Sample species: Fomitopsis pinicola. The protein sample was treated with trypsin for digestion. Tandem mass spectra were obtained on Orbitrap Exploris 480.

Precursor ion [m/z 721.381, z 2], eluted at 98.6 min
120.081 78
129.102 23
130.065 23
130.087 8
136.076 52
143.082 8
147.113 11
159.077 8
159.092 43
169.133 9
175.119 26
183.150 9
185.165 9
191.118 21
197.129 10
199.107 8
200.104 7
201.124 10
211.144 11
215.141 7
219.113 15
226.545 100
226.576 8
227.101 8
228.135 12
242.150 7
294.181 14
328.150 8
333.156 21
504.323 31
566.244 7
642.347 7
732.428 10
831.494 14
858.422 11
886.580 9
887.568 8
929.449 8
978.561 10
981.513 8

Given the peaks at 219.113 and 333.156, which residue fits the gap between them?
The match is asparagine (N): gap 114.043, residue mass 114.043.

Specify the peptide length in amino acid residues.
The peptide has 12 residues.

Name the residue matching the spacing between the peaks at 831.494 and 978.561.
A gap of 147.067 fits phenylalanine (F), residue mass 147.068.

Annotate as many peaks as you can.
147.113	y1
294.181	y2
504.323	y4
732.428	y6
831.494	y7
978.561	y8
219.113	b2
333.156	b3
129.102	y1-18
130.087	y1-17
191.118	a2
120.081	imm. F

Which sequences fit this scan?
1) AFNMFVLDPIFK [confident, 99%]